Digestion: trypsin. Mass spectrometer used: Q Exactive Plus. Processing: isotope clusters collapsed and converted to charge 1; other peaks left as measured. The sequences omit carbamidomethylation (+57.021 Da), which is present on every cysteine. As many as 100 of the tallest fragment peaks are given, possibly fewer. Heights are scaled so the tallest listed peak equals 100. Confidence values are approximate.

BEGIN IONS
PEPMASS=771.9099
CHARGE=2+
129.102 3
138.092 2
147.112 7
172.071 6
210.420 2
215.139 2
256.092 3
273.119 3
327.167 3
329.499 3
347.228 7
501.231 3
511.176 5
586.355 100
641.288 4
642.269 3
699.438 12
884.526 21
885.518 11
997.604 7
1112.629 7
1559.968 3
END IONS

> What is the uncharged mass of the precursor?
First m/z − 1.00728, then × 2: 1541.805 Da.

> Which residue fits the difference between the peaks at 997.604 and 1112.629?
The two peaks differ by 115.025; this matches aspartate (D), residue mass 115.027.

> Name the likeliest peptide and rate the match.
GNTGTDLNAIPAASIK
How sure: 0.99

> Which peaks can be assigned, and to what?
y1-18: 129.102
y1: 147.112
b2: 172.071
b3-17: 256.092
b3: 273.119
internal-PAAS: 327.167
y3: 347.228
y6: 586.355
b7-18: 641.288
b7-17: 642.269
y7: 699.438
y9: 884.526
y10: 997.604
y11: 1112.629

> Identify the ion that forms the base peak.
The peak at m/z 586.355 comes from y6, that is, the last 6 residues (PAASIK), charge 1+.

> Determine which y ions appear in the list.
y1, y3, y6, y7, y9, y10 and y11.

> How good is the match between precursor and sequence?
Expected m/z 771.9097; deviation +0.2 ppm.

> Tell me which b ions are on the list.
b2 and b3.